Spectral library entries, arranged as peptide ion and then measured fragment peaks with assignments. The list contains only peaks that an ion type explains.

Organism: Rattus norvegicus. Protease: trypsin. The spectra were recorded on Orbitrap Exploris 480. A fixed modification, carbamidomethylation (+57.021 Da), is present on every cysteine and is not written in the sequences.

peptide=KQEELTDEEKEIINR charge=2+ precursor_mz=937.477
175.119 46 y1
240.134 42 b2-NH3
257.161 29 b2
258.109 18 int. QE
259.092 10 int. EE
289.162 25 y2
386.203 27 b3
387.151 20 int. QEE
402.246 28 y3
515.248 22 b4
515.330 33 y4
600.336 15 a5
628.330 27 b5
644.373 29 y5
729.378 13 b6
772.467 39 y6
800.395 12 y13-H2O 2+
809.394 71 y13 2+
844.404 28 b7
864.426 20 y14-H2O 2+
864.921 45 y14-NH3 2+
873.430 23 y14 2+
873.932 28 y14 2+ isotope
901.513 33 y7
928.475 38 parent-H2O 2+
928.971 84 parent-NH3 2+
973.448 9 b8
1030.552 62 y8
1102.487 12 b9
1145.580 58 y9
1246.627 100 y10
1359.716 63 y11
1488.753 48 y12
1617.796 74 y13
1745.849 14 y14
Probability: 99%

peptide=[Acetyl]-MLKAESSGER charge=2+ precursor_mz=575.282
146.064 4 a1
174.058 4 b1
175.119 19 y1
287.142 3 b2
423.702 3 b8 2+
432.214 24 y8 2+
448.216 5 y4
486.274 6 b4
488.756 6 y9 2+
535.247 18 y5
566.277 3 parent-H2O 2+
664.288 31 y6
735.327 100 y7
863.421 34 y8
976.507 10 y9
Probability: 99%

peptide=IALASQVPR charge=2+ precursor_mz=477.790
131.081 4 int. AS-CO
157.134 72 a2
159.076 4 int. AS
169.133 9 int. VP-CO
175.119 18 y1
185.128 92 b2
197.128 8 int. VP
216.098 6 int. SQ
272.172 23 y2
298.212 13 b3
371.240 13 y3
499.298 11 y4
586.331 73 y5
657.368 100 y6
770.452 97 y7
841.489 59 y8
Probability: 99%

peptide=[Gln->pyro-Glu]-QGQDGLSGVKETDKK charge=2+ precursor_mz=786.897
129.102 90 y1-H2O
147.113 40 y1
186.087 12 int. GQ
244.130 8 int. DK
258.145 6 int. KE
275.208 63 y2
297.120 46 b3
301.114 10 int. GQD
390.235 7 y3
412.146 25 b4
441.173 4 a5
469.168 100 b5
474.220 11 int. KETD
491.282 16 y4
496.274 10 y9 2+
552.818 6 y10 2+
554.255 11 a6
572.321 10 y11-H2O 2+
581.327 52 y11 2+
582.252 22 b6
620.324 21 y5
629.834 5 y12-H2O 2+
638.842 11 y12 2+
669.283 11 b7
708.294 11 b8-H2O
748.420 31 y6
777.892 38 parent-H2O 2+
825.370 6 b9
847.490 8 y7
904.509 37 y8
991.541 73 y9
1082.509 12 b11
1104.629 8 y10
1161.647 14 y11
1183.556 5 b12
1276.678 6 y12
1298.586 52 b13
1426.676 13 b14
Probability: 99%

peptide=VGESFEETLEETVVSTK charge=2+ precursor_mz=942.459
120.081 74 imm(F)
129.102 100 a2
147.113 39 y1
157.097 14 b2
256.093 14 int. GES-H2O
258.145 12 a3
274.103 13 int. GES
286.140 12 b3
335.194 31 y3
434.261 20 y4
634.378 10 y6
763.420 14 y7
892.460 22 y8
1005.552 11 y9
1106.598 37 y10
1235.635 26 y11
1364.681 30 y12
1511.750 16 y13
Probability: 99%